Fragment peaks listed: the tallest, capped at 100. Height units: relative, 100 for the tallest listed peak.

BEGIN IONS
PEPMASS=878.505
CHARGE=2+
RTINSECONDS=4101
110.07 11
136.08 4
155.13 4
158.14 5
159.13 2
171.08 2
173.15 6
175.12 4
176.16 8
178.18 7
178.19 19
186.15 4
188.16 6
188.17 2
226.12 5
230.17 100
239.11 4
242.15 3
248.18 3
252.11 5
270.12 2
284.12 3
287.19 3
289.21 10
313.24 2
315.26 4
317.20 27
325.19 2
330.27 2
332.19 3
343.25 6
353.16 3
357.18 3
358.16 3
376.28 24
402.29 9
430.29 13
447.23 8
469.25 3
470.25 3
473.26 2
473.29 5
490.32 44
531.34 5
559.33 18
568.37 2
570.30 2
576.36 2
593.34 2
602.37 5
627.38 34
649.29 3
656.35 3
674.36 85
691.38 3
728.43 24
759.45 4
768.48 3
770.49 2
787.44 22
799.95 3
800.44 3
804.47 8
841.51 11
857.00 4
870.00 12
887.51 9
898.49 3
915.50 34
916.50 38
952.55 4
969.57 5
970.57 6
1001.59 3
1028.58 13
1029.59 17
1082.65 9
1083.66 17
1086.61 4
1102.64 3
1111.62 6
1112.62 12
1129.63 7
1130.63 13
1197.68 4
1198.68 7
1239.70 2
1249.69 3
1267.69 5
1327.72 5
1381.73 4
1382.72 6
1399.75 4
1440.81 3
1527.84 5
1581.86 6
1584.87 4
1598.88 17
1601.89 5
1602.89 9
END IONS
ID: [TMT6plex]-SLEDLQLTHNK[TMT6plex] (confidence 99%)
Modifications: a TMT 6/10/11-plex tag on the N-terminus and a TMT 6/10/11-plex tag on K11
Molecular formula: C71[13C]8H132N18[15N]2O24
Backbone bonds with an ion: 10 of 10
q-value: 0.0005
From protein: Lumican (LUM, P51884)
Protein positions: 138-148
Taxon: Homo sapiens
Precursor neutral mass: 1754.995 Da
Interpreted peaks:
376.28: y1
490.32: y2
627.38: y3
728.43: y4
841.51: y5
969.57: y6
1082.65: y7
1197.68: y8
317.20: b1
430.29: b2
559.33: b3
674.36: b4
787.44: b5
915.50: b6
1028.58: b7
1129.63: b8
473.29: y2-NH3
952.55: y6-NH3
656.35: b4-H2O
1111.62: b8-H2O
289.21: a1
402.29: a2
531.34: a3
759.45: a5
887.51: a6
239.11: int(TH)
242.15: int(LQ)
252.11: int(HN)
353.16: int(THN)
357.18: int(DLQ)
358.16: int(LED)
110.07: immonium H
230.17: tag ion
916.50: b6 M+1
970.57: y6 M+1
1029.59: b7 M+1

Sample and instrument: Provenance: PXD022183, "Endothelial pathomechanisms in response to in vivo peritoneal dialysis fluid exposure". Organism: Homo sapiens. Micro-dissected arteriolar rings lysed in urea/thiourea/CHAPS buffer, FASP tryptic digestion, TMT 10-plex labelling, pooled, high-pH reverse-phase offline fractionation, low-pH nano-LC-MS/MS with data-dependent top-15 HCD on Orbitrap. Proteins were proteolysed with trypsin. Run on Q Exactive, fragmented with HCD.